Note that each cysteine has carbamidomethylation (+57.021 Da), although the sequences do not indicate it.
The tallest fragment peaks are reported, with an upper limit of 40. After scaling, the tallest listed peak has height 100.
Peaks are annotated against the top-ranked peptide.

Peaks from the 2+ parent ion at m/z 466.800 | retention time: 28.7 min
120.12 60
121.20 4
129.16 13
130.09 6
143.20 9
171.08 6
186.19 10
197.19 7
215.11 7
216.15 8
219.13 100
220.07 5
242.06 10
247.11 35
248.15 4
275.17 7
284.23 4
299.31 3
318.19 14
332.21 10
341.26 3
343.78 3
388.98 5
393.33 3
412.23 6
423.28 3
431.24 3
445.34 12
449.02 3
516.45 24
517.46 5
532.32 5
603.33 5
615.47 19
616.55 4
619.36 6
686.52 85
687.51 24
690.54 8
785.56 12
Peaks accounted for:
- y(2), 275.17
- y(3), 332.21
- y(4), 445.34
- y(5), 516.45
- y(6), 615.47
- y(7), 686.52
- y(7)^2, 343.78
- y(8), 785.56
- y(8)^2, 393.33
- b(2), 247.11
- b(3), 318.19
- y(1)-H2O, 129.16
- a(2), 219.13
- y(5)+i, 517.46
- y(6)+i, 616.55
- y(7)+i, 687.51
Assignment: FVAVALGKK
P(correct): 99%
PTMs: none; Chemical formula: C45H77N11O10; Calculated monoisotopic mass: 931.5855 Da; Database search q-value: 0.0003; Measured neutral mass: 931.585 Da

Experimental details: Source species: Methylorubrum extorquens PA1. Sample details: strain: PA1; material: bacterial cells. The protein sample was treated with trypsin for digestion. Fragment spectra were generated by HCD and measured on Orbitrap Fusion. The fragment scans are low resolution (about ±0.5 m/z).